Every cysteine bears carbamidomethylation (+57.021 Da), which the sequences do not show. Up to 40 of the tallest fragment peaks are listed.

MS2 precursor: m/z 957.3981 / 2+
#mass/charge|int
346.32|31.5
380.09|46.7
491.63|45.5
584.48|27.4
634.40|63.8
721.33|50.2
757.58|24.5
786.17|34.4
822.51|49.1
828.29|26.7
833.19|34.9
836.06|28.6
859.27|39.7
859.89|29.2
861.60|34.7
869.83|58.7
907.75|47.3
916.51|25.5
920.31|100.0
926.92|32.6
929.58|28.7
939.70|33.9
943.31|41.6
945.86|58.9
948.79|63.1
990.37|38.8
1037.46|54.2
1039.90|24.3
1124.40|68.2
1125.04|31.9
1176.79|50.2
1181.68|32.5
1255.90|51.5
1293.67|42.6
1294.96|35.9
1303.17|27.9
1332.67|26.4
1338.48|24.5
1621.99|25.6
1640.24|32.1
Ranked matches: unknown

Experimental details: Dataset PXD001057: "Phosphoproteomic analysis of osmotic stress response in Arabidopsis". Sample species: Arabidopsis thaliana. Sample conditions: strain: Columbia-0; genotype: wild type; time: 10 d growth, 5 min treatment; medium: modified Murashige and Skoog liquid medium with 1% sucrose; extract: soluble fraction, phosphopeptides enriched by TiO2; fraction: SCX fraction 8. Acquisition instrument: LTQ Orbitrap. MS2 resolution: low (0.5 m/z tolerance).